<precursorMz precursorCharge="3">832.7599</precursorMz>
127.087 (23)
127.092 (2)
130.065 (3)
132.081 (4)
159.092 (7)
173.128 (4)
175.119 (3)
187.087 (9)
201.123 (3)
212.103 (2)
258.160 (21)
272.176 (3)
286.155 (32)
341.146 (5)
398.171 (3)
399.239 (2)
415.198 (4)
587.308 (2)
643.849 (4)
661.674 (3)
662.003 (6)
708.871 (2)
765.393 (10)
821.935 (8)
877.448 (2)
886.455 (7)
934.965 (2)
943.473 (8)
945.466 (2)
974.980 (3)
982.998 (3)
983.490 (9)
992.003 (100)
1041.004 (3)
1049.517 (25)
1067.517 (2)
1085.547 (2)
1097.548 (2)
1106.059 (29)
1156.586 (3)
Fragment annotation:
| m/z | ion |
|---|---|
| 175.12 | y1 +R |
| 587.31 | y10^2 |
| 643.85 | y11^2 +I |
| 765.39 | y13^2 +NE |
| 821.94 | y14^2 +I |
| 886.46 | y15^2 +E |
| 943.47 | y16^2 +N |
| 992.00 | y17^2 +P |
| 1049.52 | y18^2 +D |
| 1106.06 | y19^2 +L |
| 286.16 | b2 +VW |
| 399.24 | b3 +L |
| 1085.55 | y9-17 |
| 1156.59 | y10-17 |
| 877.45 | y15-18^2 |
| 934.97 | y16-17^2 |
| 983.00 | y17-18^2 |
| 983.49 | y17-17^2 |
| 1041.00 | y18-17^2 |
| 1097.55 | y19-17^2 |
| 974.98 | b17-18^2 |
| 258.16 | a2 |
| 212.10 | internal PN |
| 341.15 | internal PNE |
| 415.20 | internal WLD |
| 159.09 | immonium W |
First choice: VWLDPNEINEIANTNSRQNIR, 99%
Mods: none
Chemical formula: C106H170N34O36
Precursor mass error: +2.5 ppm
Intensity explained: 81%
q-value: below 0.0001
Taxon: Trichoplusia ni
Stretches of unproven order: V1-W2, N9-E10, A12-I20

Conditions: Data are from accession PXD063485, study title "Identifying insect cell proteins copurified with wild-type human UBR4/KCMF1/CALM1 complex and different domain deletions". Sample organism: Trichoplusia ni. Recorded for this sample: strain: High Five cells; material: purified recombinant human UBR4/KCMF1/CALM1 complex with copurified insect proteins; extract: HisTrap affinity and size-exclusion purification. The protein sample was treated with trypsin for digestion. Fragmentation was carried out by HCD, with Orbitrap Exploris 480 as the instrument.